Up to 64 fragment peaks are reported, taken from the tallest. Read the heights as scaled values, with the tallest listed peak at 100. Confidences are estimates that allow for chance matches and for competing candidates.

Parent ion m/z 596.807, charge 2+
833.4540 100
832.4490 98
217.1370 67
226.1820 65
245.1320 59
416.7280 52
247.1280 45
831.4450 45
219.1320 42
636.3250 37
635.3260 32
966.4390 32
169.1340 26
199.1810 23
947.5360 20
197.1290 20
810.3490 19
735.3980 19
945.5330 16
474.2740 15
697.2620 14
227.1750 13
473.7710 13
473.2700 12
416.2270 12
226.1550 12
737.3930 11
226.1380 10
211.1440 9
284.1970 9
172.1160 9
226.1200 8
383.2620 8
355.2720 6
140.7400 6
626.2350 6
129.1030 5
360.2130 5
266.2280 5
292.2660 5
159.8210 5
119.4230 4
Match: LLGVLAESC(mmts)GGK - high
Mods: methylthio (MMTS) blocking on C9
Molecular formula: C50H89N13O16S2
Calculated monoisotopic mass: 1191.5992 Da
Cleavages seen: 5 of 11
Taxon: Homo sapiens
Neutral mass: 1191.599 Da
Residues the ladder does not order: E7-K12
Marked peaks: {"129.1030": "y1-H2O", "199.1810": "a2", "227.1750": "b2", "284.1970": "b3", "355.2720": "a4", "383.2620": "b4", "626.2350": "y6", "697.2620": "y7", "810.3490": "y8", "966.4390": "y10"}

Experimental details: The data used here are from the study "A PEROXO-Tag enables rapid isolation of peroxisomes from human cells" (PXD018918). This sample is of Homo sapiens origin. Recorded for this sample: strain: HEK293T; material: whole-cell lysate; extract: none (whole-cell digest); pool: Control-PEROXO and HA-PEROXO cells combined, high pH fractionated. enzyme=trypsin. The mass spectrometer used for acquisition was Q Exactive HF-X.